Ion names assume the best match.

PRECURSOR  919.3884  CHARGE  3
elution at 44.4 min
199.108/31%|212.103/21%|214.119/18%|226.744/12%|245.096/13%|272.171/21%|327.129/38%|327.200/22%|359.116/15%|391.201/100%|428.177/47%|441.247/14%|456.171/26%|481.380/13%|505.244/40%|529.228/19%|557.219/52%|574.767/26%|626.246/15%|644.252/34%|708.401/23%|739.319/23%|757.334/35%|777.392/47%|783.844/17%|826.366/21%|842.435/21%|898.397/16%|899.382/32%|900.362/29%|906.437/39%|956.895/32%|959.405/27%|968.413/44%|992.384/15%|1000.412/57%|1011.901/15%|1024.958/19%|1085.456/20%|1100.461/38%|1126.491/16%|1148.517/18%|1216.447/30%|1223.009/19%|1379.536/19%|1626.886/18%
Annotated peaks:
- y3, 391.201
- y4, 505.244
- y7, 777.392
- y8, 906.437
- y10++, 574.767
- y14++, 783.844
- y17++, 899.382
- y18++, 956.895
- y19++, 1000.412
- y21++, 1100.461
- b2, 199.108
- b4, 428.177
- b5, 557.219
- b6, 644.252
- b7, 757.334
- b9, 959.405
- y3-CH4SO, 327.200
- y4-CH4SO, 441.247
- y8-CH4SO, 842.435
- y19-CH4SO++, 968.413
- b6-H2O, 626.246
- b7-H2O, 739.319
- b8-H2O, 826.366
- b24-H2O++, 1223.009
- a5, 529.228
- int PN, 212.103
- int PM[+15.9949], 245.096
- int PND, 327.129
- int PNDE, 456.171
Ranking:
* TPNDESLSN[+0.9840]GSSSTDDNQEGSKNPM[+15.9949]K | probable
Molecular formula: C106H170N32O52S
Matched intensity: 75%
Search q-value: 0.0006

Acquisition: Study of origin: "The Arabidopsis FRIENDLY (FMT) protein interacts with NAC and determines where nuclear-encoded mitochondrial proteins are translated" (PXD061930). Organism of origin: Arabidopsis thaliana. Recorded for this sample: material: seedlings; time: 8 days growth, 6 h biotin labelling; medium: liquid medium; extract: streptavidin-purified biotinylated proteins, on-bead trypsin digest. Proteolysis was carried out with trypsin. Mass spectrometer: Q Exactive Plus.